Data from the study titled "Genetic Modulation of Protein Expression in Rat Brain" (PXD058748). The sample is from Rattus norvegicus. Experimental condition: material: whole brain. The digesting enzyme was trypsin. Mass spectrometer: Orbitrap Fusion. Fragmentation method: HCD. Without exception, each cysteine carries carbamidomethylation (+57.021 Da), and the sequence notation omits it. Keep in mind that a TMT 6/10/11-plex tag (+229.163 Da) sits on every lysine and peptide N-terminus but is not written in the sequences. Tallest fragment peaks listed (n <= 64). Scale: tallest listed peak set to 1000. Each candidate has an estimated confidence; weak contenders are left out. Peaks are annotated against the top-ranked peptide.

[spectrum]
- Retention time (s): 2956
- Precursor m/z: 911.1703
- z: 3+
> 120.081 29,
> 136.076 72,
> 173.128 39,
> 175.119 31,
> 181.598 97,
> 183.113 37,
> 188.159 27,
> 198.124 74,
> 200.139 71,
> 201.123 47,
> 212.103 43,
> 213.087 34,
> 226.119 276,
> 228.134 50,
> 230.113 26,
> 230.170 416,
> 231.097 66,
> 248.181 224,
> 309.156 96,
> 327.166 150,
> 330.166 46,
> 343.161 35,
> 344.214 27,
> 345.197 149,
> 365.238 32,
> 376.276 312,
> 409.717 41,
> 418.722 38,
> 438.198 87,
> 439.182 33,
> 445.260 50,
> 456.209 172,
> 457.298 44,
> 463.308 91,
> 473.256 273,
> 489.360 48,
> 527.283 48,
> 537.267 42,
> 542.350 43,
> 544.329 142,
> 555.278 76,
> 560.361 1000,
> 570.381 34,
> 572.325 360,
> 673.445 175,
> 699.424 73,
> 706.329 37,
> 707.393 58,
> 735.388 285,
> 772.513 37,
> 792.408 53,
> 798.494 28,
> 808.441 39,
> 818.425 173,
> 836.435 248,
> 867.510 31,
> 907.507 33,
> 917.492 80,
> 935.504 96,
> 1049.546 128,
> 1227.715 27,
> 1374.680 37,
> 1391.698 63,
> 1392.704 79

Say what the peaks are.
376.276 → y1 +K
463.308 → y2 +S
560.361 → y3 +P
673.445 → y4 +I
772.513 → y5 +V
1227.715 → y9
345.197 → b1 +D
473.256 → b2 +Q
572.325 → b3 +V
735.388 → b4 +Y
836.435 → b5 +T
935.504 → b6 +V
1049.546 → b7 +N
1391.698 → b10 +LND
542.350 → y3-H2O
818.425 → b5-H2O
917.492 → b6-H2O
1374.680 → b10-NH3
445.260 → a2
544.329 → a3
707.393 → a4
808.441 → a5
907.507 → a6
173.128 → int(TV-CO)
183.113 → int(TV-H2O)
198.124 → int(PQ-CO)
200.139 → int(QV-CO)
201.123 → int(TV)
212.103 → int(QT-H2O)
213.087 → int(TE-H2O)
226.119 → int(PQ)
228.134 → int(QV)
230.113 → int(QT)
231.097 → int(TE)
309.156 → int(PQT-H2O)
327.166 → int(PQT)
330.166 → int(TEV)
343.161 → int(LND)
456.209 → int(PQTE)
555.278 → int(PQTEV)
136.076 → Y immonium
230.170 → whole tag
1392.704 → b10+i

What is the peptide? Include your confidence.
DQVYTVNLNDIPQTEVIPSK
Assignment confidence: 0.99